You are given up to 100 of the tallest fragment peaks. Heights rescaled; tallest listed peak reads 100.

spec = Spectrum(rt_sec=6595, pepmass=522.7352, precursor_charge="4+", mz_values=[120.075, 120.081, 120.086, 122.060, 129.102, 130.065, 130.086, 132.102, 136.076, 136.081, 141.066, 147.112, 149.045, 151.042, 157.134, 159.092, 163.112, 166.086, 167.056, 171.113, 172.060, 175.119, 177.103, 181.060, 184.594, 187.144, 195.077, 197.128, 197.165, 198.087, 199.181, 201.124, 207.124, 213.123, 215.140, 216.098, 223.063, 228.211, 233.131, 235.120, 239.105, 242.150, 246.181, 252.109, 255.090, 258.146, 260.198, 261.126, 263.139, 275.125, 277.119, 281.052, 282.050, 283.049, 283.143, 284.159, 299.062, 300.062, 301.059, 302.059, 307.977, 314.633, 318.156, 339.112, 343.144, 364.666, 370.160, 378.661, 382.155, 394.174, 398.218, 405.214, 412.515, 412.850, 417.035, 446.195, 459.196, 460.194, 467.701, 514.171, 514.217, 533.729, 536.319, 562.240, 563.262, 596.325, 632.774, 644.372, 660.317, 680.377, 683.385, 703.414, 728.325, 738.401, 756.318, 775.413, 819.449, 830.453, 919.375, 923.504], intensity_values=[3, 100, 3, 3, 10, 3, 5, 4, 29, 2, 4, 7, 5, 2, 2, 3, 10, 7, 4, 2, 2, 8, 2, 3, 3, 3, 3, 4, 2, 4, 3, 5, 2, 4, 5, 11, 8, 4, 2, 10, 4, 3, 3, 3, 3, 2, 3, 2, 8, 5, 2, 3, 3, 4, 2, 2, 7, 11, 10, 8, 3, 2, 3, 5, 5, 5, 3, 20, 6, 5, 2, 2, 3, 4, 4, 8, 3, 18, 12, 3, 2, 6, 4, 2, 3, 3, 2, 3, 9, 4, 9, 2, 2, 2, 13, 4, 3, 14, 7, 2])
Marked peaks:
120.081 imm F
136.076 imm Y
378.661 b7(2+)
460.194 b8(2+)
756.318 b7
216.098 internal GTG
660.317 y5
166.086 y1
919.375 b8
533.729 b9(2+)
382.155 internal PHM(+15.99)
343.144 b6(2+)
394.174 b3-H2O
275.125 b2
198.087 internal GTG-H2O
563.262 y4
562.240 b10(2+)
728.325 a7
314.633 b5(2+)
Proposed peptide: HHHTDGAYFGTGFPHM(+15.99)LF
Conf.: 98%
Alternative assignments: n/a
Modifications: oxidation on M16; Chemical formula: C97H126N26O25S; Mass error: +0.4 ppm; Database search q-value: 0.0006; Protein match: Casein kinase II subunit beta (CSNK2B, P67870); Organism: Homo sapiens; Precursor neutral mass: 2086.912 Da; Residues whose order the peaks leave open: H3-D5, T11-F13, H15-L17

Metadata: The sample analysed here came from Homo sapiens. Experimental condition: strain: MOLM-14; material: cells; genotype: NRAS G12C; extract: multiplexed kinase inhibitor bead enrichment. Enzyme used for proteolysis: trypsin. Peptides were fragmented with HCD and the spectra were recorded on Q Exactive HF.